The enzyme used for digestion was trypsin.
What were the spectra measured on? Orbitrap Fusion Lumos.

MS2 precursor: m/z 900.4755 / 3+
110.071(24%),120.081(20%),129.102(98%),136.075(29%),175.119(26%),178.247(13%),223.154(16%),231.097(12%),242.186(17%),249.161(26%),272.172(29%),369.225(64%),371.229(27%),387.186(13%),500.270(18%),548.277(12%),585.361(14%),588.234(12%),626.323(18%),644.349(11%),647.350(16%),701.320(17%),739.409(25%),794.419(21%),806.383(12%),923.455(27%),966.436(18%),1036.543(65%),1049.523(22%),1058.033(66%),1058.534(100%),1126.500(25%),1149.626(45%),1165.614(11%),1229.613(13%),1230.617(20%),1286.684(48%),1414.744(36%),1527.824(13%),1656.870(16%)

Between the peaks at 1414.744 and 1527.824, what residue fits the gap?
The spacing of 113.080 matches leucine or isoleucine (L/I), whose residue mass is 113.084.

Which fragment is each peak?
110.071: immonium H
120.081: immonium F
175.119: y1
231.097: internal ET
242.186: b2
371.229: b3
548.277: y5
585.361: b5
588.234: internal PMTEE
647.350: y6
701.320: internal PMTEEI
794.419: y7
923.455: y8
1036.543: y9
1049.523: y18-NH3^2
1058.033: y18^2
1058.534: y18^2+i
1149.626: y10
1229.613: y21^2
1286.684: y11
1414.744: y12
1527.824: y13
1656.870: y14

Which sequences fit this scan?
{"IKETLPMTEEIQHIIEFVQASSR": "high"}

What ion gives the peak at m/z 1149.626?
m/z 1149.626: y10, the last 10 residues (IIEFVQASSR), charge 1+.